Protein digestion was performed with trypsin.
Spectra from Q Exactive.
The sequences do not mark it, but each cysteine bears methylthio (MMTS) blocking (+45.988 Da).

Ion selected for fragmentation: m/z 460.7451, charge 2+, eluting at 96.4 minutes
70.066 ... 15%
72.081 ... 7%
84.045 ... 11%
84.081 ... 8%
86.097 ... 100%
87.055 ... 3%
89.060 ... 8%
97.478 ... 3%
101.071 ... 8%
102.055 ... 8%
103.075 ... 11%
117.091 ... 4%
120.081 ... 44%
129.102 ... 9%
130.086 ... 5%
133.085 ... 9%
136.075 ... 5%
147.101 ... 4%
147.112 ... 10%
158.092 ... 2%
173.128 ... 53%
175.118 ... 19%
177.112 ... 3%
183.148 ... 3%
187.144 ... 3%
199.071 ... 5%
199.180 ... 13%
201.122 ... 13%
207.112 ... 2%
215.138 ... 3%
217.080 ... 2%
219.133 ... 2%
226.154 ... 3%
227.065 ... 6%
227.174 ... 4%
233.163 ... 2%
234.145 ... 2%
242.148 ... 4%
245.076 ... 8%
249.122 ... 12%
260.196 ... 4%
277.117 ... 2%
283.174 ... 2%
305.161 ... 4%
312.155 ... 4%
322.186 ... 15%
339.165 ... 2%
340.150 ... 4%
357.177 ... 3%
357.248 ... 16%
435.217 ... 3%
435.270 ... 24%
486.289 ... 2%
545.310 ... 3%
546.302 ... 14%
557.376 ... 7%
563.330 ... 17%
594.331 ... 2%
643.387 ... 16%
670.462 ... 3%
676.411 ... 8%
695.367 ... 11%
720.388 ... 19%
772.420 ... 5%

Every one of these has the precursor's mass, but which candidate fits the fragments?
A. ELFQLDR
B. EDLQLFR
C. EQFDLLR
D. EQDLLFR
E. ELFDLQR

The answer is B.

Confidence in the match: 99%
Ions assigned:
- Imm-E-H2O, 84.05
- Imm-L/I, 86.10
- Imm-Q, 101.07
- a1+, 102.06
- Imm-F, 120.08
- y1-NH3+, 158.09
- y1+, 175.12
- a2+, 217.08
- b2-H2O+, 227.07
- internal-LQ, 242.15
- b2+, 245.08
- y2-NH3+, 305.16
- y2+, 322.19
- b3-H2O+, 340.15
- internal-DLQ, 357.18
- y3+, 435.27
- y4-NH3+, 546.30
- y4+, 563.33
- y5+, 676.41